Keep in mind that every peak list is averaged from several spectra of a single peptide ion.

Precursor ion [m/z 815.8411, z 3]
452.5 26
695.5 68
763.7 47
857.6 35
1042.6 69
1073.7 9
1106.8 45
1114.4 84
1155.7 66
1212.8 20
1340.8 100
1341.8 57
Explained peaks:
y3: 695.5
b6: 857.6
b9: 1042.6
b10: 1155.7
b11: 1212.8
b12: 1340.8
b12 M+1: 1341.8
Assignment: [+304.2054]-VVILGAAGGIGQPLSLLMK[+304.2054]
Chance of being right: 0.90
Monoisotopic mass: 2444.5014 Da | Intensity explained: 66% | Bond coverage: 6 of 18 | Source protein: Malate dehydrogenase 2, mitochondrial (At3g15020, Q9LKA3) | Protein's organism: Arabidopsis thaliana | Order not shown by the fragments: V1-A6, A7-G9, P13-L16, L17-K19

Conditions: Origin (species): Arabidopsis thaliana. Frag. method: CID. Fragment m/z values are accurate only to about 0.5.